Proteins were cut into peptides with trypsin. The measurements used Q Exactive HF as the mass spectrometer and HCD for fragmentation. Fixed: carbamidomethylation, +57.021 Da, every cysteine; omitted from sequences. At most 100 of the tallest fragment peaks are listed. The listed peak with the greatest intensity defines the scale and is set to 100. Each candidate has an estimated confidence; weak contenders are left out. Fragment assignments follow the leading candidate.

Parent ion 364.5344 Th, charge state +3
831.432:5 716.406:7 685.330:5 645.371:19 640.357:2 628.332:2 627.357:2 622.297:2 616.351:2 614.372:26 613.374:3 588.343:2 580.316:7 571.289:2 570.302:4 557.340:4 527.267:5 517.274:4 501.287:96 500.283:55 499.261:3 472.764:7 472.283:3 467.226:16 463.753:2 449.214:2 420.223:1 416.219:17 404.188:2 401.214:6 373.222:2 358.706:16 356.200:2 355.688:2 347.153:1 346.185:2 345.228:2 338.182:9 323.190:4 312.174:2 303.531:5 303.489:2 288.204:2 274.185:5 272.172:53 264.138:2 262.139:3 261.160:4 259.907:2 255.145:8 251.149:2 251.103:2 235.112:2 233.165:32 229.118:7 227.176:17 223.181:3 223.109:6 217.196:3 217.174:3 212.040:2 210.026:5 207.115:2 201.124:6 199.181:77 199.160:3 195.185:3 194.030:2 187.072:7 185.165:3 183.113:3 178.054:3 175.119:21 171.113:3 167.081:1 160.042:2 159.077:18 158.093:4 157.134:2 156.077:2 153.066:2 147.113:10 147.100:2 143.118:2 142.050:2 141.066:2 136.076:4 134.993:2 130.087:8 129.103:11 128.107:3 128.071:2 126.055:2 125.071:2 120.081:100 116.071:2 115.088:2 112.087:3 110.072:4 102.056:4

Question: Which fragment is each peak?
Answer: 147.11 y1 +K | 262.14 y2 +D | 588.34 y5 +GRI | 645.37 y6 +G | 323.19 y6(2+) | 716.41 y7 +A | 358.71 y7(2+) | 831.43 y8 +D | 416.22 y8(2+) | 472.76 y9(2+) +L | 261.16 b2 +FL | 129.10 y1-18 | 130.09 y1-17 | 627.36 y6-18 | 463.75 y9-18(2+) | 233.17 a2 | 112.09 immonium R-17 | 120.08 immonium F

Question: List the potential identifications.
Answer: FLDAGGRIDK
How sure: 99%
Not ruled out: none